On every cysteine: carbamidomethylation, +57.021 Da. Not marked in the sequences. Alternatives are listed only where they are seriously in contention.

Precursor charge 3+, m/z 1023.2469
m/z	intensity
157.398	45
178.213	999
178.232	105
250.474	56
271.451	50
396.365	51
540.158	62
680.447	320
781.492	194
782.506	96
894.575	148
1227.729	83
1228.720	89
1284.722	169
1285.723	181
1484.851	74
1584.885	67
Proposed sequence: VTLATLK(gg)MSVQPTVSLGGFEITPPVVLR
Probability correct: 60%
Observed mass: 3066.719 Da
Annotation: 680.447 y_6, 781.492 y_7, 894.575 y_8, 1284.722 y_12, 1484.851 y_14, 1285.723 y_12 isotope

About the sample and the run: Organism of origin: Homo sapiens. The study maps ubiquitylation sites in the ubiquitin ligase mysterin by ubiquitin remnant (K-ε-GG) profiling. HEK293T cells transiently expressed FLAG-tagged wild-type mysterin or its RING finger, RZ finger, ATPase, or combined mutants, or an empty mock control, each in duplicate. The digestion used trypsin. The mass spectrometer used was Orbitrap Fusion Lumos, with HCD as the fragmentation method.